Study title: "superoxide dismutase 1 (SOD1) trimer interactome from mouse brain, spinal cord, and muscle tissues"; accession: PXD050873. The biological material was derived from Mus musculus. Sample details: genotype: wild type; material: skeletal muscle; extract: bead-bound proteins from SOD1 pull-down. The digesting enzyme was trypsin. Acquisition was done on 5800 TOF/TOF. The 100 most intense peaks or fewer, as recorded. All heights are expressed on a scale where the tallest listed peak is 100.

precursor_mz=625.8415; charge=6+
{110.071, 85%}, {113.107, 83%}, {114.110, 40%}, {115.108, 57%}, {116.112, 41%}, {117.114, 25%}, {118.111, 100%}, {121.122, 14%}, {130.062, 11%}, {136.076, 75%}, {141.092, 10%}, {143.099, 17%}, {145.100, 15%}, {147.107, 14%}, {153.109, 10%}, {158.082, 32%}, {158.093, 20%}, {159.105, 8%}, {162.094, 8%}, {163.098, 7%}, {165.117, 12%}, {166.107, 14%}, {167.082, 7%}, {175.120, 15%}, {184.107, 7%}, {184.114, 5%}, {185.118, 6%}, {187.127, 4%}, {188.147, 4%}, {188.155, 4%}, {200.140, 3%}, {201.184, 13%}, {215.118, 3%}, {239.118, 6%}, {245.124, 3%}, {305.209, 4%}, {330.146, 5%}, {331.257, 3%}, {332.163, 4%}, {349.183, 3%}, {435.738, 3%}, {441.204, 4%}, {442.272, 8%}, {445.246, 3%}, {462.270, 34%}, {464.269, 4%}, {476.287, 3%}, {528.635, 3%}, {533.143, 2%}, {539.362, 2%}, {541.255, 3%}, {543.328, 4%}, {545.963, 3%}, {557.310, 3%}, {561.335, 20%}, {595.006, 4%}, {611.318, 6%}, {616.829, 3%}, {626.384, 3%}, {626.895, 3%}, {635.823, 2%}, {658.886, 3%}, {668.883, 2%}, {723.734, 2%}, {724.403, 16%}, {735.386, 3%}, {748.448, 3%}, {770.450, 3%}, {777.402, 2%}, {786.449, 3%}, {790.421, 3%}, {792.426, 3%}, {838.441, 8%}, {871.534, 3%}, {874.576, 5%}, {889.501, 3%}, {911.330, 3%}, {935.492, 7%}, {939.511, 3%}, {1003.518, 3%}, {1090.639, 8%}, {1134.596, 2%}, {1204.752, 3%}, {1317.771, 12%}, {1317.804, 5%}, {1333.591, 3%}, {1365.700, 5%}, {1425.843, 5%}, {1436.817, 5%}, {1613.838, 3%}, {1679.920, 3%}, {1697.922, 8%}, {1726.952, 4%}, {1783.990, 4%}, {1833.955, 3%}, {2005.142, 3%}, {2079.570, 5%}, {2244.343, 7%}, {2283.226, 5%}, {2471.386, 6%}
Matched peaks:
110.071	imm. H
113.107	reporter ion
114.110	reporter ion
115.108	reporter ion
116.112	reporter ion
117.114	reporter ion
118.111	reporter ion
121.122	reporter ion
136.076	imm. Y
158.093	y(1)-17
175.120	y(1)
245.124	y(2)-17
332.163	y(3)-17
349.183	y(3)
442.272	b(1)
445.246	y(4)-17
462.270	y(4)
528.635	b(8)^3
543.328	y(5)-18
561.335	y(5)
724.403	y(6)
748.448	b(11)^3
786.449	b(13)^3
792.426	b(8)^2
838.441	y(7)
874.576	b(2)
935.492	y(8)
1090.639	b(4)
1134.596	b(22)^3
1317.771	b(6)
1436.817	b(7)-18
1679.920	b(9)-18
1697.922	b(9)
Candidates:
#1 (itraq8)-HK(itraq8)TDLNHENLK(itraq8)GGDDLDPNYVLSSR, probability 99%
Modified residues: an iTRAQ 8-plex tag on the N-terminus, an iTRAQ 8-plex tag on K2 and an iTRAQ 8-plex tag on K11 | Molecular formula: C141[13C]21H261N46[15N]3O52 | Mass error: +4.1 ppm | Matched intensity: 66% | Bond coverage: 15 of 24 | Protein: Creatine kinase M-type (Ckm, P07310) | Residues: 106-130 | Organism: Mus musculus | Order taken from the database: T3-D4, L5-N6, H7-E8, L10-K11, D14-D17